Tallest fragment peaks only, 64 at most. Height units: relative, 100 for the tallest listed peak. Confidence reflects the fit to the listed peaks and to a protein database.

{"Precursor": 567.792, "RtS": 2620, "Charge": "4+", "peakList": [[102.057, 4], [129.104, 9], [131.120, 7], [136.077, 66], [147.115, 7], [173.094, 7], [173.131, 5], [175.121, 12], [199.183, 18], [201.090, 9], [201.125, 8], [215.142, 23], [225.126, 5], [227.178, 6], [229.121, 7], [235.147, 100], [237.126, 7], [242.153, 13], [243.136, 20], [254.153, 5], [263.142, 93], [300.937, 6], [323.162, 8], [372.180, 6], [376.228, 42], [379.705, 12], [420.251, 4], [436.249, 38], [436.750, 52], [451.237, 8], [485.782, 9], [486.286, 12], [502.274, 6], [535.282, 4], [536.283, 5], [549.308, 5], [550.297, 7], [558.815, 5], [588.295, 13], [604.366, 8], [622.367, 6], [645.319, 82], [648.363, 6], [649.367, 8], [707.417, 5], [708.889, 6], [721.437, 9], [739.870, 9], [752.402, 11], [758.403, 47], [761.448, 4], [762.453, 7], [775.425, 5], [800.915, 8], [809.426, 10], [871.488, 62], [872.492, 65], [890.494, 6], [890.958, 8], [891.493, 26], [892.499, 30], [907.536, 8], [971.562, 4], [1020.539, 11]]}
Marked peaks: a1 at 102.057; y1-18 at 129.104; Y immonium at 136.077; y1 at 147.115; a2 at 173.094; b2 at 201.090; y12(2+) at 708.889; y13(2+) at 752.402; y6 at 775.425; y14-17(2+) at 800.915; y14(2+) at 809.426; y15(2+) at 890.958
Likeliest peptide: EAVSTYNSGDLDKIYHQTVK 90%
Elemental formula: C99H154N26O35
Theoretical neutral mass: 2267.1070 Da
Matched intensity: 13%
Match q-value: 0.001
Observed mass: 2267.139 Da
Order not fixed by the main ion series: E1-A2, V3-T5, G9-I14, Y15-V19
Another precursor seems to contribute: YVLIGHFER (2+), giving y1 at 175.121; b2 at 263.142; b3 at 376.228; y3 at 451.237; y4 at 588.295; y5 at 645.319; y6 at 758.403; y7 at 871.488

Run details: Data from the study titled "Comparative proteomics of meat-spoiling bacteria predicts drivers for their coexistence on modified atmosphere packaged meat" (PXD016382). The sample: material: bacterial cells; medium: meat simulation medium; time: exponential growth phase. The proteins underwent trypsin digestion. Fragmentation by HCD; spectra measured on Q Exactive HF-X.